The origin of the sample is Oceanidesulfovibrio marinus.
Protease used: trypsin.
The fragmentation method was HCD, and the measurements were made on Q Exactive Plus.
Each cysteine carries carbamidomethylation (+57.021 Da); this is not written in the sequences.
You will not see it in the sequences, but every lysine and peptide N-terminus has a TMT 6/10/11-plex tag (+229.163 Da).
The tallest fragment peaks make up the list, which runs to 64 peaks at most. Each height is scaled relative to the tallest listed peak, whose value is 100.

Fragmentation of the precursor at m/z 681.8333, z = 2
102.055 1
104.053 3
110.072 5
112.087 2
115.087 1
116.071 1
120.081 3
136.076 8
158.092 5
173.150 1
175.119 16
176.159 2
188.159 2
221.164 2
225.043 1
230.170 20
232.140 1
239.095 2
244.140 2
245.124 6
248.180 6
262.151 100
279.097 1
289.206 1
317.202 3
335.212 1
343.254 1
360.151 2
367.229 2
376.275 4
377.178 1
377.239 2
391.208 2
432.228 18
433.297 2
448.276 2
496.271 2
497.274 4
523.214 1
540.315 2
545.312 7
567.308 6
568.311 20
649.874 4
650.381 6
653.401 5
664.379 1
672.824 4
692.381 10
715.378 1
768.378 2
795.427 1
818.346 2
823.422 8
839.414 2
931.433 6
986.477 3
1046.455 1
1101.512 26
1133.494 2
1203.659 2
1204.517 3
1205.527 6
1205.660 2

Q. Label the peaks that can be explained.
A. 104.053 -> imm M, 112.087 -> imm R-NH3, 120.081 -> imm F, 136.076 -> imm Y, 158.092 -> y1-NH3, 175.119 -> y1, 230.170 -> intact tag, 244.140 -> y2-H2O, 245.124 -> y2-NH3, 262.151 -> y2, 279.097 -> int YD, 289.206 -> a1, 317.202 -> b1, 360.151 -> y3-NH3, 377.178 -> y3, 432.228 -> b2, 523.214 -> y4-NH3, 545.312 -> b3, 672.824 -> precursor-H2O²⁺, 692.381 -> b4, 795.427 -> a5, 818.346 -> y6, 823.422 -> b5, 931.433 -> y7, 986.477 -> b6, 1046.455 -> y8, 1101.512 -> b7

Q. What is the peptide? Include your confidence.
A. SN[Deamidated]IFMYDSR, confident, 99%

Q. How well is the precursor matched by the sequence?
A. The mass error is +2.4 ppm, as the calculated m/z is 681.8317.